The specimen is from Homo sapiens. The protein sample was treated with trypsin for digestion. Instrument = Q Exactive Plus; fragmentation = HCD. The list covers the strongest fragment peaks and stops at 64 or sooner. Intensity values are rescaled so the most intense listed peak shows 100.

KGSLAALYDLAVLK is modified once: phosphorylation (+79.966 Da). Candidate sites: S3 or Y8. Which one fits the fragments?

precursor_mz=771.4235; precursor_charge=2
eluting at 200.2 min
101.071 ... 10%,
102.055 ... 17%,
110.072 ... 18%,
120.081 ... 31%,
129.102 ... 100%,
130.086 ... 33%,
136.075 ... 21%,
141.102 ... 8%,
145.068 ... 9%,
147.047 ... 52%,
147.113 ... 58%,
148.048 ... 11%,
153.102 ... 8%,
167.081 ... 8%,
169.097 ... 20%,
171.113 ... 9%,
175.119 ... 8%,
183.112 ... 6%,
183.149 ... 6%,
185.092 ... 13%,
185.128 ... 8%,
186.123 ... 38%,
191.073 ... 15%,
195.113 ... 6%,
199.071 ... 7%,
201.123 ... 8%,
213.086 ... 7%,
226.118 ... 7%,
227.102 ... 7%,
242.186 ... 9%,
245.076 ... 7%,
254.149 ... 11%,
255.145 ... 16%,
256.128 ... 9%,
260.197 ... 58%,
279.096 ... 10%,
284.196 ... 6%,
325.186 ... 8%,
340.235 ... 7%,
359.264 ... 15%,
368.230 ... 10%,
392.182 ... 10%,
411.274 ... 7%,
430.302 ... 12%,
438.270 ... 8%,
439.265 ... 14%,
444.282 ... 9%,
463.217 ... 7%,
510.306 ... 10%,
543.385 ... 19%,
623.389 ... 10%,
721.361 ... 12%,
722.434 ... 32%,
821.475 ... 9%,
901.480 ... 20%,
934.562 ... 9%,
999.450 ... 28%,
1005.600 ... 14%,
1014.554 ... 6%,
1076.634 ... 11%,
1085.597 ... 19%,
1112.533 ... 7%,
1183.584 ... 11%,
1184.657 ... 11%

The site that agrees with b7 at 721.361, y9 at 1005.600 and y10 at 1076.634 is S3 and not Y8. Site: S3. Peptide: KGS[+79.9663]LAALYDLAVLK.

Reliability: firm, 99%
What each peak is: 147.11 = y1, 260.20 = y2, 359.26 = y3, 430.30 = y4, 543.39 = y5, 821.48 = y7, 934.56 = y8, 1005.60 = y9, 1076.63 = y10, 186.12 = b2, 721.36 = b7, 999.45 = b9, 1112.53 = b10, 1183.58 = b11, 129.10 = y1-H2O, 130.09 = y1-NH3, 242.19 = y2-H2O, 169.10 = b2-NH3, 255.15 = b3-H3PO4, 368.23 = b4-H3PO4, 439.27 = b5-H3PO4, 510.31 = b6-H3PO4, 623.39 = b7-H3PO4, 901.48 = b9-H3PO4, 1014.55 = b10-H3PO4, 1085.60 = b11-H3PO4, 1184.66 = b12-H3PO4, 722.43 = precursor-H3PO4++, 171.11 = int. AV, 185.13 = int. LA, 279.10 = int. YD, 284.20 = int. LAV, 392.18 = int. LYD, 463.22 = int. ALYD, 136.08 = immonium Y